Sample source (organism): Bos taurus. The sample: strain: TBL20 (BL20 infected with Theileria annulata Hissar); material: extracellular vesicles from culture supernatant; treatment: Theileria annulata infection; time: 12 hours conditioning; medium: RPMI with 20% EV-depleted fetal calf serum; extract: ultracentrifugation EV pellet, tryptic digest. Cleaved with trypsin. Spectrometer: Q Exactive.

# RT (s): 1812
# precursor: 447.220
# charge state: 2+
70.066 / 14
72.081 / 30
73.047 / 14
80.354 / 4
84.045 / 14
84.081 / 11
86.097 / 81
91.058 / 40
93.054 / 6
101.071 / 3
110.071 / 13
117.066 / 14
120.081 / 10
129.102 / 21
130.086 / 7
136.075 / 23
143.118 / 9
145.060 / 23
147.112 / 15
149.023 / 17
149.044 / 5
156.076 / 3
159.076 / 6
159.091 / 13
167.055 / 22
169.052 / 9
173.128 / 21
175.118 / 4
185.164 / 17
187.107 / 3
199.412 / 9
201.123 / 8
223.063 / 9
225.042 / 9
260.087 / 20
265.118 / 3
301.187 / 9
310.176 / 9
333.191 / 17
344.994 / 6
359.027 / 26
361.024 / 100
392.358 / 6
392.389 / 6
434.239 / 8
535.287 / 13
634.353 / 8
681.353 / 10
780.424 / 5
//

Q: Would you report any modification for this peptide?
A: Modifications to report: none.

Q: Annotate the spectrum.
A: y1 +K = 147.112 | y2 +W = 333.191 | y3 +T = 434.239 | y4 +T = 535.287 | y5 +V = 634.353 | b2 +SG = 145.060 | b3 +D = 260.087 | y1-H2O = 129.102 | y1-NH3 = 130.086 | a2 = 117.066 | Imm-V = 72.081 | Imm-K-NH3 = 84.081 | Imm-W = 159.091

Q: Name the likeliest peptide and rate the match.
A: SGDVTTWK [0.99]

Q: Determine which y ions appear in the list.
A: y1, y2, y3, y4 and y5.

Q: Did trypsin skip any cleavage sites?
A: None.

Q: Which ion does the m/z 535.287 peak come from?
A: At m/z 535.287 the ion is y4, which denotes the last 4 residues (TTWK), charge 1+.

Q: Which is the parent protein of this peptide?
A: Inter-alpha-trypsin inhibitor heavy chain H3 (ITIH3, P56652), residues 326 to 333.